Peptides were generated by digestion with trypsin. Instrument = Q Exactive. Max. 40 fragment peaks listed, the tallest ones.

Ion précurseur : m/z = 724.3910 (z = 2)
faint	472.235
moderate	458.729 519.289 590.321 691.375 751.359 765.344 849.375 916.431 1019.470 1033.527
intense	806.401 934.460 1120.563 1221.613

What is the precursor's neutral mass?
Applying (m/z − 1.00728) × 2 yields 1446.767 Da.

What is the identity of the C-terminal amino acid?
It is arginine (R).

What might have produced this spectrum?
LLTSVQDTASSVAR
Probability: 0.99

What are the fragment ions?
| m/z | ion |
|---|---|
| 458.73 | y9-H2O++ |
| 519.29 | y5 |
| 590.32 | y6 |
| 691.38 | y7 |
| 806.40 | y8 |
| 934.46 | y9 |
| 1033.53 | y10 |
| 1120.56 | y11 |
| 1221.61 | y12 |

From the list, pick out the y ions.
y5, y6, y7, y8, y9, y10, y11 and y12.